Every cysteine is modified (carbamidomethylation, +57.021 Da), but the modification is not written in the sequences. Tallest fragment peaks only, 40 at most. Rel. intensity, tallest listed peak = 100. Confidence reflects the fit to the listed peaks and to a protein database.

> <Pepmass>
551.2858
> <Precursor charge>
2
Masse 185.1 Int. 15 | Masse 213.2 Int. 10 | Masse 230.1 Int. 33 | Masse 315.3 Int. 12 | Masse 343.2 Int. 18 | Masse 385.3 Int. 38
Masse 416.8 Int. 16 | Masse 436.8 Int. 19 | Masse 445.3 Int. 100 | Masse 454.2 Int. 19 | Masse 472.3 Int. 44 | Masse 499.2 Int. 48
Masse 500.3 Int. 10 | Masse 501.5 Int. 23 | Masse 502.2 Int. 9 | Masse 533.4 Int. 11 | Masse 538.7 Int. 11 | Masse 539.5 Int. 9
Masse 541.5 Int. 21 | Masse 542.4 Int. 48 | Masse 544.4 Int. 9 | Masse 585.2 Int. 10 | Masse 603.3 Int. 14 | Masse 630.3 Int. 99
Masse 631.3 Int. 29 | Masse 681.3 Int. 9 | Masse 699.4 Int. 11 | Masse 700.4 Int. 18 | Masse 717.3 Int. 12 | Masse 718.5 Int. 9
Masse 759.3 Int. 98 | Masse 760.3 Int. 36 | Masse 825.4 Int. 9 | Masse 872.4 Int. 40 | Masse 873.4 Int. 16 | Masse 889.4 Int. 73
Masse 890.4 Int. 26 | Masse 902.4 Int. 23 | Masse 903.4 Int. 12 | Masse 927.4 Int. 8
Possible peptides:
1) TGALEMNPLR, 90%
Modified residues: none | Chemical formula: C46H80N14O15S | Share of listed intensity explained: 62% | Measured neutral mass: 1100.557 Da | Stretches of unproven order: T1-A3, P8-L9
Peak identities: 385.3 (y3) | 499.2 (y4) | 630.3 (y5) | 759.3 (y6) | 872.4 (y7) | 436.8 (y7(2+)) | 230.1 (b3) | 343.2 (b4) | 603.3 (b6) | 717.3 (b7) | 927.4 (b9) | 454.2 (b5-H2O) | 585.2 (b6-H2O) | 699.4 (b7-H2O) | 315.3 (a4) | 472.3 (b5 or y8(2+)) | 542.4 (precursor-H2O(2+)) | 500.3 (y4 isotope) | 631.3 (y5 isotope) | 760.3 (y6 isotope) | 873.4 (y7 isotope)

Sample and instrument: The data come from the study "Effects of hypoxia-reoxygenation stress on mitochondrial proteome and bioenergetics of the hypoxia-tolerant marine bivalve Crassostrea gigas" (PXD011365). This sample is of Magallana gigas origin. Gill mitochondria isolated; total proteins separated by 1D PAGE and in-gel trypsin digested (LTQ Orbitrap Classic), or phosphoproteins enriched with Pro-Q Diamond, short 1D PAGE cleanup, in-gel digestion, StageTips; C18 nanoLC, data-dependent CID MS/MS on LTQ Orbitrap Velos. Recorded for this sample: material: gill mitochondria; extract: phosphoprotein-enriched mitochondrial proteins. Cleavage enzyme: trypsin. Low-resolution MS/MS; allow 0.5 m/z on fragment masses.